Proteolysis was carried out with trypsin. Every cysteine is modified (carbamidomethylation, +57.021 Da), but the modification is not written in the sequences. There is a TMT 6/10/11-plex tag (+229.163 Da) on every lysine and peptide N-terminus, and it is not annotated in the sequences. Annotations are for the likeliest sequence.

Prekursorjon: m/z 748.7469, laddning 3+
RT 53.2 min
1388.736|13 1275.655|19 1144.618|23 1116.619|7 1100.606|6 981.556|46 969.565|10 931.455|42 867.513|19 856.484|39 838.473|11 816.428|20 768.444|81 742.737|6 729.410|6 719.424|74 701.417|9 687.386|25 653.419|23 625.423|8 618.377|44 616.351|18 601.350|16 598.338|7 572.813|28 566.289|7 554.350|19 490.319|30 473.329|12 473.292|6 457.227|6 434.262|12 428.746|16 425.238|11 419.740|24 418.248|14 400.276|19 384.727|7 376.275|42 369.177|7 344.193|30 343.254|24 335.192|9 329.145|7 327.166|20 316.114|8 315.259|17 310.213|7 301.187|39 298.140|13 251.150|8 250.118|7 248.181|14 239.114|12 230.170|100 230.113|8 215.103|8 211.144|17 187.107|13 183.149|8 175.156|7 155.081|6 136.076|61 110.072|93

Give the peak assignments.
y1 = 376.275, y2 = 490.319, y3 = 618.377, y4 = 719.424, y5 = 856.484, y5++ = 428.746, y6 = 969.565, y7 = 1100.606, b1 = 343.254, b2 = 400.276, b4 = 554.350, b5 = 653.419, b6 = 768.444, b7 = 867.513, b8 = 981.556, b9 = 1144.618, b10 = 1275.655, b11 = 1388.736, y2-NH3 = 473.292, y3-NH3 = 601.350, y4-H2O = 701.417, y5-H2O = 838.473, y5-H2O++ = 419.740, a1 = 315.259, a5 = 625.423, a9 = 1116.619, precursor-H2O+++ = 742.737, internal-GP = 155.081, internal-VD-CO = 187.107, internal-VD = 215.103, internal-TQ = 230.113, internal-HT = 239.114, internal-LH = 251.150, internal-DVN = 329.145, internal-PGVD = 369.177, imm. H = 110.072, imm. Y = 136.076, whole tag = 230.170

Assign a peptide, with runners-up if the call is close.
{"LGPGVDVNYMLHTQNK": 0.99}